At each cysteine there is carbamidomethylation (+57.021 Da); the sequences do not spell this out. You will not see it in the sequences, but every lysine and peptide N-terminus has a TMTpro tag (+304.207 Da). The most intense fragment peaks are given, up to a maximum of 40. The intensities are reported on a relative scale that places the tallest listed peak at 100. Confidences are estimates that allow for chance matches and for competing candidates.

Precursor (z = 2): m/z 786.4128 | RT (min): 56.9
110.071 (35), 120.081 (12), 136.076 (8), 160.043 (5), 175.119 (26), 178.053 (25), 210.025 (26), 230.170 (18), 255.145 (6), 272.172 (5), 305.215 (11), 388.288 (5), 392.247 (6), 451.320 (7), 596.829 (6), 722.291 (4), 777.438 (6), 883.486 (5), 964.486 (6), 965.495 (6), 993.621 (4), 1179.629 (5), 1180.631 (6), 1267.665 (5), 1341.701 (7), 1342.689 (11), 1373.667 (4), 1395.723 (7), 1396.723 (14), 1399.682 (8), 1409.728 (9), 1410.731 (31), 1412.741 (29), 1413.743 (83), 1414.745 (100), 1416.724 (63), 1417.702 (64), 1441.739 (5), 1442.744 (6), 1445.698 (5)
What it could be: {"TTTQFCVSAPR": "90%"}
Modified residues: only the fixed ones
Calculated monoisotopic mass: 1570.8098 Da
Intensity explained: 11%
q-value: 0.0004
Source protein: Obscurin (Obscn, A2AAJ9)
Residues: 497-507
Protein's organism: Mus musculus
Observed mass: 1570.811 Da
Order not shown by the fragments: T1-T3, Q4-F5, C6-A9
Peak identities:
* 175.119 = y1
* 120.081 = imm F
* 305.215 = whole tag
* 255.145 = y2-NH3
* 965.495 = y8 13C
* 964.486 = y8
* 883.486 = b5
* 272.172 = y2

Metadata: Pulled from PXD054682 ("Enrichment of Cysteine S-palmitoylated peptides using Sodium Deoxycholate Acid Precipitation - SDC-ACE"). Species listed for the study: Acyrthosiphon pisum and Mus musculus. Conditions of this sample: material: tissue membrane protein fraction (pooled TMT mix of six tissues); tmt channels: kidney, heart, brain, liver, brown adipose tissue, white adipose tissue (2 replicates each), tissue mixture; extract: SDC-ACE enriched de-palmitoylated peptides; method: TMTpro labelling, high pH RP fractionation, Orbitrap Exploris 480, HCD; fraction: high pH fraction 04. Cleaved with trypsin. MS/MS fragmentation: HCD.